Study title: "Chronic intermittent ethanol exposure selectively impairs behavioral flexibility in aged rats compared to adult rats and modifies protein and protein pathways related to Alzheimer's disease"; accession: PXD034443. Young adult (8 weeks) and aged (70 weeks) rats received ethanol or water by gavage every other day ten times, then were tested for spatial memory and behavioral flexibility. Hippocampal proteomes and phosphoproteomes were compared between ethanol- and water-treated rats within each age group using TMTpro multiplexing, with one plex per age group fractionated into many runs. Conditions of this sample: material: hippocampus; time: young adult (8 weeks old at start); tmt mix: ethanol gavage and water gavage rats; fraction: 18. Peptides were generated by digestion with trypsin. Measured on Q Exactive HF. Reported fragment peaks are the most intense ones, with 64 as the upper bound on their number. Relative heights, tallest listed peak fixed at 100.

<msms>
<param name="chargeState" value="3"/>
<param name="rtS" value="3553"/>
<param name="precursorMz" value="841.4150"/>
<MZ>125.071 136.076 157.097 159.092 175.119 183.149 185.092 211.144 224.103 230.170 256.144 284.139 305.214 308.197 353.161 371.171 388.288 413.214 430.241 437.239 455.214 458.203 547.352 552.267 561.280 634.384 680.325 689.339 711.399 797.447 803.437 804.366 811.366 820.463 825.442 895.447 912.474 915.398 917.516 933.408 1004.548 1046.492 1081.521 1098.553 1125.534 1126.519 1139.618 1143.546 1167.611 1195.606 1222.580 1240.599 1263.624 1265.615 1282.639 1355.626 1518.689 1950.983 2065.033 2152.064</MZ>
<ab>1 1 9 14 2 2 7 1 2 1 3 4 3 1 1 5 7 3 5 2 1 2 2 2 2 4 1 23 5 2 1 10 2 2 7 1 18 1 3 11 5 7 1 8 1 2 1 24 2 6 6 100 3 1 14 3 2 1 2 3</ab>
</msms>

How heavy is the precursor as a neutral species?
It is 2521.223 Da, since (m/z − 1.00728) × 3 gives that value.

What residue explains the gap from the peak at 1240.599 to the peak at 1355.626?
Gap of 115.027 observed, consistent with residue mass 115.027 for aspartate (D).

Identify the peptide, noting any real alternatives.
SPWSNK(tmtpro)YDPPLEDGAMPSAR
Confidence: 99%

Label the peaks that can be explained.
136.076 = Imm-Y, 157.097 = a2, 159.092 = Imm-W, 175.119 = y1, 183.149 = internal PL-CO, 185.092 = b2, 211.144 = internal PL, 256.144 = internal PW-CO, 284.139 = internal PW, 305.214 = intact tag, 308.197 = internal PPL, 353.161 = b3-H2O, 371.171 = b3, 413.214 = y4-NH3, 430.241 = y4, 437.239 = internal PPLE, 455.214 = internal PLED, 458.203 = b4, 547.352 = internal NK(tmtpro), 552.267 = internal PPLED, 561.280 = y5, 634.384 = internal SNK(tmtpro), 689.339 = y7, 711.399 = internal K(tmtpro)YD, 797.447 = internal SNK(tmtpro)Y, 804.366 = y8, 820.463 = internal WSNK(tmtpro), 825.442 = internal NK(tmtpro)YD, 915.398 = y9-H2O, 917.516 = internal PWSNK(tmtpro), 933.408 = y9, 1004.548 = b6, 1046.492 = y10, 1125.534 = y11-H2O, 1126.519 = y11-NH3, 1139.618 = a7, 1143.546 = y11, 1167.611 = b7, 1222.580 = y12-H2O, 1240.599 = y12, 1265.615 = b8-NH3, 1282.639 = b8, 1355.626 = y13, 1518.689 = y14, 1950.983 = y15, 2065.033 = y16, 2152.064 = y17

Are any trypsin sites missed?
The sequence shows 1: after K6.

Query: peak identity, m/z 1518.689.
Assignment for m/z 1518.689: y14, i.e. the last 14 residues (YDPPLEDGAMPSAR), charge 1+.

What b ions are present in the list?
b2, b3, b4, b6, b7 and b8.